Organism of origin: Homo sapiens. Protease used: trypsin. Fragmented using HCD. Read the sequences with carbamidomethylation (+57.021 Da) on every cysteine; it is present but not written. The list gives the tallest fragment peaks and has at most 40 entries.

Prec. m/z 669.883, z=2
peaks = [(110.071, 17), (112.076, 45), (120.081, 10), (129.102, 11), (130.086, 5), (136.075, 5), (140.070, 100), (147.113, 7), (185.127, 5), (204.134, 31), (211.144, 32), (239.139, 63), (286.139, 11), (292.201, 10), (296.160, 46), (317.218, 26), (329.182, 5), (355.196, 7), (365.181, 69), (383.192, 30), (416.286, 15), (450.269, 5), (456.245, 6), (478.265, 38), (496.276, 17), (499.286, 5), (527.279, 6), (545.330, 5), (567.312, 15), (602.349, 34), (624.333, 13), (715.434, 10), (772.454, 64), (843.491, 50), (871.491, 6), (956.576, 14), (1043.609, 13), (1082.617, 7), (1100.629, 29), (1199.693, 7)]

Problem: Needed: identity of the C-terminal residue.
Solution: K, lysine.

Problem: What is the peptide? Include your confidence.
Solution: (ac)-PVGSLAGIGEVLGK, 99%

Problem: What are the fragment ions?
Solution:
  112.076 a1
  129.102 y1-H2O
  130.086 y1-NH3
  140.070 b1
  147.113 y1
  185.127 internal-LA
  204.134 y2
  211.144 a2
  239.139 b2
  286.139 internal-GEV
  296.160 b3
  317.218 y3
  329.182 internal-GSLA
  355.196 a4
  365.181 b4-H2O
  383.192 b4
  416.286 y4
  478.265 b5-H2O
  496.276 b5
  545.330 y5
  567.312 b6
  602.349 y6
  624.333 b7
  715.434 y7
  772.454 y8
  843.491 y9
  956.576 y10
  1043.609 y11
  1082.617 y12-H2O
  1100.629 y12
  1199.693 y13

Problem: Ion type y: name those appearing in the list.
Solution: y1, y2, y3, y4, y5, y6, y7, y8, y9, y10, y11, y12 and y13.

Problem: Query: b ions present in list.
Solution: b1, b2, b3, b4, b5, b6 and b7.

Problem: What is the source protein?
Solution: Barrier-to-autointegration factor (BANF1, O75531), residues 19 to 32.